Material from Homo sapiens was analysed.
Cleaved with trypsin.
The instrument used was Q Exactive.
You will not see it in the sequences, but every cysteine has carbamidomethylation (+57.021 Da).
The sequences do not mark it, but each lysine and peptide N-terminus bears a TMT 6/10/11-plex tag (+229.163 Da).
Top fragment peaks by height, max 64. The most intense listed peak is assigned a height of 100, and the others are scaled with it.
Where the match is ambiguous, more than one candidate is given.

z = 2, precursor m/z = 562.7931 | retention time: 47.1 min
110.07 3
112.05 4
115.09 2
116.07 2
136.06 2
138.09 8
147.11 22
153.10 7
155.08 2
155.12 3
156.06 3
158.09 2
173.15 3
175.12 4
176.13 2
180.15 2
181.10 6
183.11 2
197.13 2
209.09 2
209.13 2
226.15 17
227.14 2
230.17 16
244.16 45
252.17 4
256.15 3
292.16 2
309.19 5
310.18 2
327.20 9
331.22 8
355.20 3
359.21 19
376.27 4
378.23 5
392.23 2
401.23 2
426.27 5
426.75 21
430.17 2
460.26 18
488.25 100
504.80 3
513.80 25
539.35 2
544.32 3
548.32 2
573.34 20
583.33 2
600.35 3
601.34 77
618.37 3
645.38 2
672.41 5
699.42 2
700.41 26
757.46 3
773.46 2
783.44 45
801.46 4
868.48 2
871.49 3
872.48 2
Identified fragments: y1 +R 175.12 | b1 +E 359.21 | b2 +E 488.25 | b3 +L 601.34 | y1-NH3 158.09 | b3-H2O 583.33 | a1 331.22 | a2 460.26 | a3 573.34 | tag ion 230.17
Sequence: EELAYDR
Probability correct: 0.50
Next best: another sequence or form, 0.50
Neutral mass: 1123.572 Da